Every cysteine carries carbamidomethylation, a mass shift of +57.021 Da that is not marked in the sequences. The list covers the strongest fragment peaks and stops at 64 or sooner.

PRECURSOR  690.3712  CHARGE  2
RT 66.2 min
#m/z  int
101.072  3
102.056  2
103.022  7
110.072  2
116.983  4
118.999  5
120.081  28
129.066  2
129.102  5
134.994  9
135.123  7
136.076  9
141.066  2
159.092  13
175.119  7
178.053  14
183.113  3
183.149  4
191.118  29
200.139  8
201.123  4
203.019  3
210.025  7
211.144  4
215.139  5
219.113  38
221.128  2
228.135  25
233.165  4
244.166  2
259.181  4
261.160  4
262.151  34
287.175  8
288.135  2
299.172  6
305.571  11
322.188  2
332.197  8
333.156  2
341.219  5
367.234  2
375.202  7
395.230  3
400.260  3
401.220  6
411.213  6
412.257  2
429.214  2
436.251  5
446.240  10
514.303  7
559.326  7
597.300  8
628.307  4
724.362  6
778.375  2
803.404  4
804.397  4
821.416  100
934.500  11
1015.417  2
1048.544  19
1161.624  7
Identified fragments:
y1 +R: 175.12
y2 +S: 262.15
y6: 724.36
y7 +P: 821.42
y7++: 411.21
y8 +L: 934.50
y9 +N: 1048.54
y10 +L: 1161.62
b2 +AF: 219.11
b3 +L: 332.20
b4 +N: 446.24
b5 +L: 559.33
y7-H2O: 803.40
y7-NH3: 804.40
b4-NH3: 429.21
a2: 191.12
int SL-H2O: 183.11
int LP-CO: 183.15
int LN-CO: 200.14
int SL: 201.12
int LP: 211.14
int LN: 228.14
int FL-CO: 233.17
int FL: 261.16
int LNL: 341.22
int FLN: 375.20
immonium F: 120.08
Candidate: AFLNLPSLFDSR
Confidence: 99%
Monoisotopic mass: 1378.7245 Da | Share of listed intensity explained: 68% | Backbone bonds with an ion: 7 of 11 | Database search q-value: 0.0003 | Source protein: Collagen alpha-1(IX) chain (Col9a1, Q05722) | Taxon: Mus musculus | Cleavage: one end was not made by the enzyme | Order not shown by the fragments: A1-F2, S7-D10

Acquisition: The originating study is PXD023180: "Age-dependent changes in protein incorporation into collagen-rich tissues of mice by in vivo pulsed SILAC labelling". The sample was obtained from Mus musculus. The sample: treatment: pulsed SILAC heavy lysine diet. Proteolysis was carried out with trypsin. Fragmentation = HCD.